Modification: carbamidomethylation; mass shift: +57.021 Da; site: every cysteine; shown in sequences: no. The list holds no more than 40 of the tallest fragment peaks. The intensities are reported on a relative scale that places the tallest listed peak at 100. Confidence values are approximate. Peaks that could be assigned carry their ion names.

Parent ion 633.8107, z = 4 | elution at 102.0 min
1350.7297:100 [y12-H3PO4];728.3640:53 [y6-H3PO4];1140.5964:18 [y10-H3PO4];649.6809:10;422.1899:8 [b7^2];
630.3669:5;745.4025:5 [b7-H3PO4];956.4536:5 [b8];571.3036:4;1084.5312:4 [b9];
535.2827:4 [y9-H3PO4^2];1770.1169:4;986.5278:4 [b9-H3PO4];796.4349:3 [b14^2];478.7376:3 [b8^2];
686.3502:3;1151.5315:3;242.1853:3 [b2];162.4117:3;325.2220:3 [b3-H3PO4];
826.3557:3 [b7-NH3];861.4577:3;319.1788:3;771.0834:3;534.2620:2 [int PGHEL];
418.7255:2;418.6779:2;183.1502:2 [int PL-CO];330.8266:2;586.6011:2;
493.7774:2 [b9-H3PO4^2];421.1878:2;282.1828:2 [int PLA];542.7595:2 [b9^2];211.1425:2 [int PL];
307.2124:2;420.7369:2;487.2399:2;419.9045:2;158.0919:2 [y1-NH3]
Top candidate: KLT(+79.97)PGHELQPLALIDARPCS(+79.97)R
Estimated confidence: 0.90
Calculated mass: 2531.2121 Da
Bond coverage: 5 of 20
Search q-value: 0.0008
Residues the ladder does not order: K1-L2, T3-E7, P10-I14, D15-R21

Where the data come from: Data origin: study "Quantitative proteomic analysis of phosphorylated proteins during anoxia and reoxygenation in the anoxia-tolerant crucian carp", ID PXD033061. The sample was sourced from Carassius carassius. Sample conditions: material: brain; extract: phosphopeptides (TiO2 enrichment). Proteins were digested with trypsin. Note that the instrument was Q Exactive.